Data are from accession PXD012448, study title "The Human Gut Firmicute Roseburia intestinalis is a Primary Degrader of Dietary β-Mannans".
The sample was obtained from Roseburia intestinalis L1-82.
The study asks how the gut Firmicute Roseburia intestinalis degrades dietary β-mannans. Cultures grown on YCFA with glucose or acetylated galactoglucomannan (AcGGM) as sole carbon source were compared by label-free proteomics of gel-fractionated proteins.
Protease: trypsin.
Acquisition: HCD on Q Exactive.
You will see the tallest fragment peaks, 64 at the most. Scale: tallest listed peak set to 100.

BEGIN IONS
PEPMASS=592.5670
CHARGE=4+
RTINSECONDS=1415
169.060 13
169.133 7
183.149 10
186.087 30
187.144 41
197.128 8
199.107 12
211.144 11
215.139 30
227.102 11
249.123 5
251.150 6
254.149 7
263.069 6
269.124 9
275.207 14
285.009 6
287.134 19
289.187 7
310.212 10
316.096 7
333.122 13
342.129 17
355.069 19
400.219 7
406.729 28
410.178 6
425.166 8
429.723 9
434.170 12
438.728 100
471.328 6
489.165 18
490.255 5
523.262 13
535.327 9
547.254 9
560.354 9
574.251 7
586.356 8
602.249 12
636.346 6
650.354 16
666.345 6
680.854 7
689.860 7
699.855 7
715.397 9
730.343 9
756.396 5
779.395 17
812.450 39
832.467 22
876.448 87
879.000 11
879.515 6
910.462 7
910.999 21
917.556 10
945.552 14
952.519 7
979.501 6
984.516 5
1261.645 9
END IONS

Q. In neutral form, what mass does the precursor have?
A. (m/z − 1.00728) × 4 = 2366.239 Da.

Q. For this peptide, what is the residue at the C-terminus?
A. Lysine, written K.

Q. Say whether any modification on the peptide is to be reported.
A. Yes (oxidation on M5 and oxidation on M19).

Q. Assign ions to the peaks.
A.
y2 +KK 275.207
y4 +M[+15.9949]I 535.327
y5 +D 650.354
y6 +E 779.395
y7 +P 876.448
y7++ 438.728
y12 1261.645
y13++ +H 699.855
y14++ +L 756.396
y17++ +PLV 910.999
y18++ +M[+15.9949] 984.516
b2 +LT 215.139
b4 +GQ 400.219
b5 +M[+15.9949] 547.254
b14++ 689.860
y4-CH4SO 471.328
y5-CH4SO 586.356
y6-CH4SO 715.397
y7-CH4SO 812.450
y7-CH4SO++ 406.729
y7-H2O++ 429.723
y17-CH4SO++ 879.000
b2-H2O 197.128
b3-H2O 254.149
b9-NH3 952.519
b14-H2O++ 680.854
a2 187.144
internal-PL-CO 183.149
internal-GQ 186.087
internal-PE-CO 199.107
internal-PL 211.144
internal-PE 227.102
internal-LH 251.150
internal-DM[+15.9949] 263.069
internal-TGQ-H2O 269.124
internal-TGQ 287.134
internal-PLV 310.212
internal-GQM[+15.9949] 333.122
internal-PED 342.129
internal-TGQM[+15.9949] 434.170
internal-PEDM[+15.9949] 489.165
internal-PLVLH 560.354
internal-PEDM[+15.9949]I 602.249
internal-PEDM[+15.9949]IK 730.343

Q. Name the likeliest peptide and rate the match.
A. LTGQM[+15.9949]PLVLHGGTGIPEDM[+15.9949]IKK, near certain, 99%